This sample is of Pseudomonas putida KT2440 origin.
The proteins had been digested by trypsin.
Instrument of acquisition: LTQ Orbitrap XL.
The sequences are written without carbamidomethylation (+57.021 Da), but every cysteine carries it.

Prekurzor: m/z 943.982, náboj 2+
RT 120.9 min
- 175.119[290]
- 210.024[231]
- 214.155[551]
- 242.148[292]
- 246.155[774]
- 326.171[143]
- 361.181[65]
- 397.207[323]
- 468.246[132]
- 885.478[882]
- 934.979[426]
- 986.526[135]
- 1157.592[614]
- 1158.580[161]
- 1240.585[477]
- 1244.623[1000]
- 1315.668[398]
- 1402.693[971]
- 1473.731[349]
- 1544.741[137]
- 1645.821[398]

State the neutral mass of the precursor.
1885.949 Da, the result of (m/z minus 1.00728) times 2.

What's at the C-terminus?
That is arginine (R).

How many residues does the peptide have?
Number of residues: 19.

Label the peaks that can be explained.
- 175.119: y1 +R
- 246.155: y2 +A
- 361.181: y3 +D
- 885.478: y8
- 986.526: y9 +T
- 1157.592: y11 +GN
- 1244.623: y12 +S
- 1315.668: y13 +A
- 1402.693: y14 +S
- 1473.731: y15 +A
- 1645.821: y17 +TA
- 242.148: b2 +QI
- 326.171: b3-17
- 397.207: b4-17
- 468.246: b5-17
- 214.155: a2
- 934.979: p-18^2+

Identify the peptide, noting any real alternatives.
1. QITAASASGNTPNSLLDAR: 0.99

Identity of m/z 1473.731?
mz=1473.731; ion=y15; description=the last 15 residues (ASASGNTPNSLLDAR), charge 1+

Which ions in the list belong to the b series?
b2.

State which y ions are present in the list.
y1, y2, y3, y8, y9, y11, y12, y13, y14, y15 and y17.